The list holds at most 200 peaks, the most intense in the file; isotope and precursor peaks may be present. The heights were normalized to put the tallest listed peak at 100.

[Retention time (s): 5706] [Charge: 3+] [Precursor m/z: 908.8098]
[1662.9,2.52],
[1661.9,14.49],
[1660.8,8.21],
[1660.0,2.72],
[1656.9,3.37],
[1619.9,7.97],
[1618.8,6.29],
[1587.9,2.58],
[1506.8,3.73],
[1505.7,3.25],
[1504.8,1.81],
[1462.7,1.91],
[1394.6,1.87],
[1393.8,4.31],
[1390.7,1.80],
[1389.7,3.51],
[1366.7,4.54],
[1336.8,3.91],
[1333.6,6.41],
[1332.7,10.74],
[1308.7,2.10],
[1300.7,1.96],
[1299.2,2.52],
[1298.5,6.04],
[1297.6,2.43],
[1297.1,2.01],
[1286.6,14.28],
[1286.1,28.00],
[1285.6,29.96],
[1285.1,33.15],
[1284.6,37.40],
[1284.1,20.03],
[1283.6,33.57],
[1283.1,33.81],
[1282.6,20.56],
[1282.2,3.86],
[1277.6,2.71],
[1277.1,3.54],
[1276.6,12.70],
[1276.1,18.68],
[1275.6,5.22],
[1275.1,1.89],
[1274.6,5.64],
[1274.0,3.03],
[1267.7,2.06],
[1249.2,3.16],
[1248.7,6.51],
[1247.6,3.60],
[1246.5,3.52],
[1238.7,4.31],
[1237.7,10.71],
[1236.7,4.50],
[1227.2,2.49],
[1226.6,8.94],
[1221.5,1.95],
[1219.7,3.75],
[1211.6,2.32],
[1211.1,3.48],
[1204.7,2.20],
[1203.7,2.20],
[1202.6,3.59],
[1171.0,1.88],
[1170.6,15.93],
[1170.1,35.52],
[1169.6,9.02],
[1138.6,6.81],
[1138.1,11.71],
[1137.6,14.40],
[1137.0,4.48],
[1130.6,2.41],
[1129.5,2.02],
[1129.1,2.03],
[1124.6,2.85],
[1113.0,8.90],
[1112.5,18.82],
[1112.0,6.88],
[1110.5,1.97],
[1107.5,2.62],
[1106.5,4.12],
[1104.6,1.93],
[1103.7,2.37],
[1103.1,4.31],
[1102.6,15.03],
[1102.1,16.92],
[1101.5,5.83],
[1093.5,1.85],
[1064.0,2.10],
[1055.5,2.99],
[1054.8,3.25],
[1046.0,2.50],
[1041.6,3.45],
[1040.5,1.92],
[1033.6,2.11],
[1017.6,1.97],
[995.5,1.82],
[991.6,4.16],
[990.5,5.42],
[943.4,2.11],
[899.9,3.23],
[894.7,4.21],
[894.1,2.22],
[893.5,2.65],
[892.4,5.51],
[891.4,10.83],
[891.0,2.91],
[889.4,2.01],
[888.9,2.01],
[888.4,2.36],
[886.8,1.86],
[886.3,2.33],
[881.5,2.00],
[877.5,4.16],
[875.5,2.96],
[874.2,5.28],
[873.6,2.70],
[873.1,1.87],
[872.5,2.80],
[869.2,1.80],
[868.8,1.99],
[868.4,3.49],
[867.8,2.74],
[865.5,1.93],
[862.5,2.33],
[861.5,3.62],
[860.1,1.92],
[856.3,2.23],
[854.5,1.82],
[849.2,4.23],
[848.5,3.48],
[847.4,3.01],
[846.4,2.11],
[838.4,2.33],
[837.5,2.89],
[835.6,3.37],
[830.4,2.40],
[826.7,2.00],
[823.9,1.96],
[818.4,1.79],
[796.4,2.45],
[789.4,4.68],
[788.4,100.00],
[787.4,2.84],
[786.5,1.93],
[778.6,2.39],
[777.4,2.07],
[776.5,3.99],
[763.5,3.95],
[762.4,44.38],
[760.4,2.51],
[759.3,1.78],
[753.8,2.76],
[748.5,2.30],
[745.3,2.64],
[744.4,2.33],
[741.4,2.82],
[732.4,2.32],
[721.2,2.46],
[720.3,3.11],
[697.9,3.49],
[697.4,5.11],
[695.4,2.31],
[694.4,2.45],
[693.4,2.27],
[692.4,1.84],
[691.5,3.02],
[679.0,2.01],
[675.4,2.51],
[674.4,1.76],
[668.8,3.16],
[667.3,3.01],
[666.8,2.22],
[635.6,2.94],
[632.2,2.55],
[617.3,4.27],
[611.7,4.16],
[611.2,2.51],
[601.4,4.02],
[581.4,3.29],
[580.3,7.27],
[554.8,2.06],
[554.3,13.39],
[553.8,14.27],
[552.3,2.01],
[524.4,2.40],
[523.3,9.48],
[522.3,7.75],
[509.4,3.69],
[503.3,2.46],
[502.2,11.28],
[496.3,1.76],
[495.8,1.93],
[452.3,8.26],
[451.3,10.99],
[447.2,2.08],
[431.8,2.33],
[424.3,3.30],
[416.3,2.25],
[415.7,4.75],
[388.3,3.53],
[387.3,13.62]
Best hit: (+304.21)-FAPAAVELVTAEDFEGRDDLVR
Confidence: very strong, 99%
Elemental formula: C115[13C]7H191N29[15N]2O39 | Precursor error: -0.6 ppm | Matched intensity: 21% | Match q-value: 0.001 | Order taken from the database: P3-A4, L8-V9, T10-A11, E12-D13, F14-E15, G16-R17
Peak assignments:
| m/z | ion |
|---|---|
| 387.3 | y(3) |
| 502.2 | y(4) |
| 617.3 | y(5) |
| 830.4 | y(7) |
| 1106.5 | y(9) |
| 553.8 | y(9)(2+) |
| 451.3 | y(11)(3+) |
| 1137.6 | y(21)(2+) |
| 523.3 | b(2) |
| 691.5 | b(4) |
| 762.4 | b(5) |
| 861.5 | b(6) |
| 990.5 | b(7) |
| 1202.6 | b(9) |
| 1618.8 | b(13) |
| 1112.5 | b(18)(2+) |
| 1170.1 | b(19)(2+) |
| 1226.6 | b(20)(2+) |
| 1276.1 | b(21)(2+) |
| 388.3 | y(3) M+1 |
| 503.3 | y(4) M+1 |
| 524.4 | b(2) M+1 |
| 763.5 | b(5) M+1 |
| 862.5 | b(6) M+1 |
| 991.6 | b(7) M+1 |
| 1107.5 | y(9) M+1 |
| 1203.7 | b(9) M+1 |

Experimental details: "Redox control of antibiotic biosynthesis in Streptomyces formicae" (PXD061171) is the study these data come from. Species of origin: Streptomyces formicae. The sample: material: whole-cell biomass; medium: SFM agar; time: 5 days growth. Protease for the digest: trypsin. Spectra were acquired by CID fragmentation; the instrument was Orbitrap Eclipse. MS2 resolution: low (0.5 m/z tolerance).